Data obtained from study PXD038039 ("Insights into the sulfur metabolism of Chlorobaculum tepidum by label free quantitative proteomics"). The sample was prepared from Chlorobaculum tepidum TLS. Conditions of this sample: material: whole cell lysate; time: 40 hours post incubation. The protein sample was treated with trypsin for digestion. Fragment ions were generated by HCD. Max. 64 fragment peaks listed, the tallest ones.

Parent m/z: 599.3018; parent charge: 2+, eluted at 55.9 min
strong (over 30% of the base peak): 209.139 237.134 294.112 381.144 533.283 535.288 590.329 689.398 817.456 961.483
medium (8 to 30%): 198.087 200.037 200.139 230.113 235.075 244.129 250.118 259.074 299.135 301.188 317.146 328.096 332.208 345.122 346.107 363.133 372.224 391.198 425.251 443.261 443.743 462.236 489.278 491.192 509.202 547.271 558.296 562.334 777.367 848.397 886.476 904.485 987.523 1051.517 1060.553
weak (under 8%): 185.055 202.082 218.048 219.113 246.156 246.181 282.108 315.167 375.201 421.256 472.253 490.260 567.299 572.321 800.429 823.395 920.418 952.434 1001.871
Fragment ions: 294.11 is y2 +M(+15.99)Q; 381.14 is y3 +S; 509.20 is y4 +Q; 200.14 is b2 +KA; 301.19 is b3 +T; 372.22 is b4 +A; 443.26 is b5 +A; 590.33 is b6 +F; 689.40 is b7 +V; 817.46 is b8 +Q; 904.49 is b9 +S; 1051.52 is b10 +M(+15.99); 230.11 is y2-CH4SO; 317.15 is y3-CH4SO; 363.13 is y3-H2O; 491.19 is y4-H2O; 425.25 is b5-H2O; 572.32 is b6-H2O; 800.43 is b8-NH3; 886.48 is b9-H2O; 443.74 is b9-H2O(2+); 987.52 is b10-CH4SO; 562.33 is a6; 567.30 is prec-CH4SO(2+); 244.13 is int(ATA); 315.17 is int(VQS); 375.20 is int(FVQ); 391.20 is int(TAAF); 462.24 is int(FVQS)
Top hit: KATAAFVQSM(+15.99)Q
Confidence: 99%
Modified residues: oxidation on M10
Formula: C51H84N14O17S
Error: +2.6 ppm
Explained intensity: 40%
Bond coverage: 9 of 10
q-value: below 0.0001
Organism: Chlorobaculum tepidum
Likely also present: HVLATEGDEVK [z=2] - 237.13 is b2; 246.18 is y2; 421.26 is b4; 547.27 is y5; 777.37 is y7; 823.40 is b8; 848.40 is y8; 952.43 is b9; 961.48 is y9; 1060.55 is y10